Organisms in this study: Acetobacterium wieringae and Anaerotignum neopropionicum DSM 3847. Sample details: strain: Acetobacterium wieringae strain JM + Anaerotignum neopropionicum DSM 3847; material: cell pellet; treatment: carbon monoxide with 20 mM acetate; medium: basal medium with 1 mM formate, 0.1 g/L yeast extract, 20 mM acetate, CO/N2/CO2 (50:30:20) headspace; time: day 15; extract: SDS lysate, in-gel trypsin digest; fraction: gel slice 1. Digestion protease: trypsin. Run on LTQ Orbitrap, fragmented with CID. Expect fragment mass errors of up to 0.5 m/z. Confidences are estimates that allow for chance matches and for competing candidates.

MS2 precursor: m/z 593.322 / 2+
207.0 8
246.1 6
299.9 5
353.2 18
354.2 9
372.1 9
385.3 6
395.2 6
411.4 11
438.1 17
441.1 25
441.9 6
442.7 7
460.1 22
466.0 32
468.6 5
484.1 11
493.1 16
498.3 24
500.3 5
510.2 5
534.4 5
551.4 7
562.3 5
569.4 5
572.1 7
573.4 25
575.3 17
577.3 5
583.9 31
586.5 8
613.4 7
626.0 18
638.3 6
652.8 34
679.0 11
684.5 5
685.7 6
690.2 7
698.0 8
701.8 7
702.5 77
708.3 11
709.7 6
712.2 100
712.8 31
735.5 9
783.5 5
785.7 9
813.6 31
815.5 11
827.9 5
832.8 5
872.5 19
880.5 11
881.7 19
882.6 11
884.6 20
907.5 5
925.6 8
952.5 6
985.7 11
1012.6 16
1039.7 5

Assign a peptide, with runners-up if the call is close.
1. EALGIELPESK - 0.99

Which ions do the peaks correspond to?
353.2 is b4-H2O, 460.1 is y4, 573.4 is y5, 583.9 is precursor-H2O++, 613.4 is b6, 684.5 is y6-H2O, 702.5 is y6, 708.3 is b7-H2O, 815.5 is y7, 872.5 is y8, 952.5 is b9, 985.7 is y9

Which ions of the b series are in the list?
b6 and b9.